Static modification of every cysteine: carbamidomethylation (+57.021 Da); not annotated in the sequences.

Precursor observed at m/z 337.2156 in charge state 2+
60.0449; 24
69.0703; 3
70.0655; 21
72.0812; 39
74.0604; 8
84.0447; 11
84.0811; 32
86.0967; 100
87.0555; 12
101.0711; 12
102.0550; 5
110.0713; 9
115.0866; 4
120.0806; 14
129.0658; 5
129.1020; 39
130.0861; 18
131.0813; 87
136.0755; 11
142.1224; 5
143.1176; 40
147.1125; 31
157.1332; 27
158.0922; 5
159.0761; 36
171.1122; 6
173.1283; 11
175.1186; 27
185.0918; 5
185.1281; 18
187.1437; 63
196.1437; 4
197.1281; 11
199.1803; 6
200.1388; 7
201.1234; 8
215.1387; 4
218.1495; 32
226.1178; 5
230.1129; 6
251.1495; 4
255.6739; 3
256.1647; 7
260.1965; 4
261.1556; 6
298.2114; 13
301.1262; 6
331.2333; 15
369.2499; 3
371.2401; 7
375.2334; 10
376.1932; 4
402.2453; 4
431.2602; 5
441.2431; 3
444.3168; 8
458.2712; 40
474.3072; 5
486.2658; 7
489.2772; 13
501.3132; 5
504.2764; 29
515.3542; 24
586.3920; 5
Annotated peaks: 147.1125 y(1) +K | 218.1495 y(2) +A | 331.2333 y(3) +I | 444.3168 y(4) +L | 515.3542 y(5) +A | 586.3920 y(6) +A | 159.0761 b(2) +SA | 230.1129 b(3) +A | 129.1020 y(1)-H2O | 130.0861 y(1)-NH3 | 200.1388 y(2)-H2O | 201.1234 y(2)-NH3 | 60.0449 a(1) | 131.0813 a(2) | 256.1647 internal-AAL | 298.2114 internal-ALI | 369.2499 internal-AALI | 84.0811 immonium K-NH3 | 86.0967 immonium L/I
Interpretation: SAALIAK, 0.99
PTMs: none
Calculated monoisotopic mass: 672.4170 Da
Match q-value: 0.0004

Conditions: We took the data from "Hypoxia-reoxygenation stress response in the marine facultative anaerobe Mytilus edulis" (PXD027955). The analysed material came from Mytilus edulis. Sample details: material: digestive gland mitochondria; extract: phosphoprotein enrichment; treatment: normoxic control. Protease: trypsin. Spectra from Q Exactive.